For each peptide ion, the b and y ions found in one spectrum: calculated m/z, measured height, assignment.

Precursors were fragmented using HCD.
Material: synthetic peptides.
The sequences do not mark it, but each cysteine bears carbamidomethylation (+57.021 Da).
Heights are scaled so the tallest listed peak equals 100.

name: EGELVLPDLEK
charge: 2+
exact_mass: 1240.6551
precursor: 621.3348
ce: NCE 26
moz: [147.113, 187.071, 276.155, 316.114, 389.239, 429.198, 463.781, 504.266, 528.266, 601.319, 641.350, 714.403, 813.472, 926.556, 1055.598, 1112.620]
intensity: [1, 5, 2, 25, 3, 11, 2, 2, 11, 65, 4, 100, 52, 20, 2, 1]
annotation: ["y1", "b2", "y2", "b3", "y3", "b4", "y8^2", "y4", "b5", "y5", "b6", "y6", "y7", "y8", "y9", "y10"]

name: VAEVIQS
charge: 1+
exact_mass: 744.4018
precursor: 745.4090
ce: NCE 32
moz: [171.113, 234.108, 300.155, 347.193, 399.224, 512.308, 640.366, 646.341]
intensity: [23, 13, 100, 7, 46, 6, 1, 2]
annotation: ["b2", "y2", "b3", "y3", "b4", "b5", "b6", "y6"]

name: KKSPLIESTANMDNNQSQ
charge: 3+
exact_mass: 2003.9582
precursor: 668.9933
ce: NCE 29
moz: [129.102, 147.076, 234.108, 257.197, 334.229, 344.229, 398.750, 442.266, 528.308, 554.366, 585.330, 650.850, 667.450, 708.364, 765.385, 796.493, 822.406, 886.436, 929.952, 938.939]
intensity: [45, 100, 55, 4, 5, 5, 5, 3, 3, 8, 11, 7, 10, 12, 12, 6, 18, 21, 14, 9]
annotation: ["b2^2", "y1", "y2", "b2", "b6^2", "b3", "b7^2", "b8^2", "b10^2", "b5", "b11^2", "b12^2", "b6", "b13^2", "b14^2", "b7", "b15^2", "b16^2", "b17^2", "y17^2"]

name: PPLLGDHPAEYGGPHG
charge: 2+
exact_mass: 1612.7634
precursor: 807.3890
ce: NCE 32
moz: [195.113, 213.098, 308.197, 310.151, 367.172, 414.224, 421.281, 424.194, 449.743, 478.302, 511.228, 514.264, 587.257, 593.329, 595.796, 597.252, 624.306, 652.817, 653.794, 701.344, 710.336, 716.300, 730.388, 758.863, 769.873, 787.337, 884.390, 898.478, 1021.449, 1027.521, 1136.476, 1190.584, 1193.497, 1247.605, 1304.627, 1306.581, 1401.680, 1419.665, 1516.718]
intensity: [11, 19, 29, 34, 22, 2, 24, 28, 5, 5, 5, 9, 34, 56, 3, 7, 6, 21, 23, 10, 19, 12, 43, 100, 21, 12, 89, 7, 44, 19, 7, 11, 32, 12, 31, 17, 3, 12, 11]
annotation: ["b2", "y2", "b3", "y3", "y4", "b8^2", "b4", "y5", "b9^2", "b5", "y10^2", "b10^2", "y6", "b6", "b11^2", "y12^2", "b12^2", "b13^2", "y13^2", "b14^2", "y14^2", "y7", "b7", "y15^2", "b15^2", "y8", "y9", "b9", "y10", "b10", "y11", "b11", "y12", "b12", "b13", "y13", "b14", "y14", "y15"]

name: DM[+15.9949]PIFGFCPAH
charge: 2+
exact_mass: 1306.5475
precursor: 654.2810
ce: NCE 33
moz: [156.077, 227.114, 263.070, 324.167, 360.122, 418.181, 473.206, 474.723, 484.197, 523.250, 620.275, 631.266, 688.287, 835.356, 948.440, 1045.492]
intensity: [100, 10, 61, 74, 7, 3, 11, 2, 27, 28, 2, 7, 35, 69, 8, 43]
annotation: ["y1", "y2", "b2", "y3", "b3", "y7^2", "b4", "y8^2", "y4", "y9^2", "b5", "y5", "y6", "y7", "y8", "y9"]

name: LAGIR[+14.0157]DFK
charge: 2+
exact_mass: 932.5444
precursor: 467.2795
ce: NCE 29
moz: [147.113, 185.128, 242.150, 294.181, 375.219, 409.208, 410.737, 579.325, 640.378, 749.430, 787.446, 820.468]
intensity: [16, 18, 4, 78, 13, 1, 33, 7, 100, 85, 10, 60]
annotation: ["y1", "b2", "b3", "y2", "y6^2", "y3", "y7^2", "y4", "b6", "y6", "b7", "y7"]

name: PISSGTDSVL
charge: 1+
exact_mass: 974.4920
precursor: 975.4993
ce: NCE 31
moz: [211.144, 298.176, 385.208, 543.277, 658.304, 745.336, 844.405]
intensity: [49, 65, 19, 24, 100, 40, 28]
annotation: ["b2", "b3", "b4", "b6", "b7", "b8", "b9"]